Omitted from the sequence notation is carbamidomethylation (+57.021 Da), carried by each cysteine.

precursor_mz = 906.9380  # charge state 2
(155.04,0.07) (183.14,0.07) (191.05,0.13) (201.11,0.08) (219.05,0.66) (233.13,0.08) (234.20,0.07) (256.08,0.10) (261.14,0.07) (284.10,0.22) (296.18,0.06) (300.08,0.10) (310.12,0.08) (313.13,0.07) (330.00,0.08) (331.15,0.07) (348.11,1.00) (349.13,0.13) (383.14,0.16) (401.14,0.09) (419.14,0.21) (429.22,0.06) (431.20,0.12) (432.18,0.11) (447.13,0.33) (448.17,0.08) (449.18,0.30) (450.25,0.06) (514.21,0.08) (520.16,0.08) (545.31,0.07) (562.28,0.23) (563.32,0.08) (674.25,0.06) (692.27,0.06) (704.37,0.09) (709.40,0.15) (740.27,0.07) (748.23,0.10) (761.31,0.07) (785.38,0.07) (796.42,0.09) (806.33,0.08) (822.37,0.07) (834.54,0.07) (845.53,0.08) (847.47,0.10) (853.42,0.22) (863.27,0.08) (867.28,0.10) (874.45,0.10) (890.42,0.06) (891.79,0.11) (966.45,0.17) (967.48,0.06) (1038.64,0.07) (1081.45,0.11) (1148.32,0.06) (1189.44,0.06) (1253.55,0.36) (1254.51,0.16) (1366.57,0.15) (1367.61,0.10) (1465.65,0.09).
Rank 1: M[Oxidation]AEVIGDDLGSFITNSK
ID confidence: 98%
Formula: C77H125N19O29S
Theoretical neutral mass: 1811.8611 Da
Precursor mass error: +0.2 ppm
Precursor neutral mass: 1811.861 Da
Specificity: one end was not made by the enzyme
Residues whose order the peaks leave open: M1-A2, E3-V4, G6-D7, T14-K17
Ion assignments: 348.11 is y(3) or b(3), 219.05 is b(2), 1253.55 is y(12), 447.13 is b(4), 449.18 is y(4), 562.28 is y(5), 853.42 is y(8), 419.14 is a(4), 966.45 is y(9), 1254.51 is y(12) 13C, 1366.57 is y(13), 709.40 is y(6), 191.05 is a(2), 431.20 is y(4)-H2O, 1081.45 is y(10), 1367.61 is y(13) 13C, 796.42 is y(7), 1465.65 is b(14) or y(14), 704.37 is a(7), 330.00 is b(3)-H2O, 448.17 is b(4) 13C, 563.32 is y(5) 13C, 201.11 is b(2)-H2O, 545.31 is y(5)-NH3, 429.22 is b(4)-H2O, 967.48 is y(9) 13C, 692.27 is y(6)-NH3, 450.25 is y(4) 13C

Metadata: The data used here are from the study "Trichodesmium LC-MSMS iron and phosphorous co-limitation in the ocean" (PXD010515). Sample from Trichodesmium erythraeum IMS101. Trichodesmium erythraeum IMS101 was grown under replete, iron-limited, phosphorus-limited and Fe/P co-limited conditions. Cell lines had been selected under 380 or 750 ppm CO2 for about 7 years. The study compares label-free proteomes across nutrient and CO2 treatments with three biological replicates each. The sample: strain: IMS101. The proteins were cleaved with trypsin. Acquisition was done on Orbitrap Fusion. Fragment tolerance: 0.5 m/z.